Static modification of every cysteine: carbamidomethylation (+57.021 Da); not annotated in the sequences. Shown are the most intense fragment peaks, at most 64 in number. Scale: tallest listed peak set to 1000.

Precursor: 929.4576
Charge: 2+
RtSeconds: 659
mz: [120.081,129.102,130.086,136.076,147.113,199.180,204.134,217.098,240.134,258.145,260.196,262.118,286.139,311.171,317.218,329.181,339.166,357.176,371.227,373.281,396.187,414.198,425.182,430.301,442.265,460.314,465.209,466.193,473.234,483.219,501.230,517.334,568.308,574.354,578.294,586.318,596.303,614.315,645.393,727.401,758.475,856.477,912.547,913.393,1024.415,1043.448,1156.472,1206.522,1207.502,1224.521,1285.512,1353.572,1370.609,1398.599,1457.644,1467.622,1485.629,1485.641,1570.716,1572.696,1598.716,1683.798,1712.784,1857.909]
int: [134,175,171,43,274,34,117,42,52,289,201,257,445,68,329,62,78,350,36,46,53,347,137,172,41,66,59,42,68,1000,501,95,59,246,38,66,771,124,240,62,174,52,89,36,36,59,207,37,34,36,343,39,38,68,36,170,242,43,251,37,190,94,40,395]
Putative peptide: FNYMAEREDELSLIK (high)
Formula: C82H128N20O27S
Error: +1.5 ppm
Share of listed intensity explained: 34%
Cleavages seen: 8 of 14
Observed mass: 1856.901 Da
Assignments: 1857.909 [precursor]; 1285.512 [b10]; 147.113 [y1]; 262.118 [b2]; 1570.716 [a13]; 1485.629 [b12]; 1156.472 [b9]; 260.196 [y2]; 1598.716 [b13]; 129.102 [y1-H2O]; 130.086 [y1-NH3]; 1467.622 [b12-H2O]; 425.182 [b3]; 120.081 [immonium F]; 1398.599 [b11]; 460.314 [y4]; 373.281 [y3]; 136.076 [immonium Y]; 1370.609 [a11]; 1457.644 [a12]; 1024.415 [b8-NH3]

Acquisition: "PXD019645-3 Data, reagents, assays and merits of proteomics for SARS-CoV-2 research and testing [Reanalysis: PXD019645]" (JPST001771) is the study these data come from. Sample details: material: cells. Proteins were cut into peptides with trypsin. The data come from Orbitrap Fusion Lumos.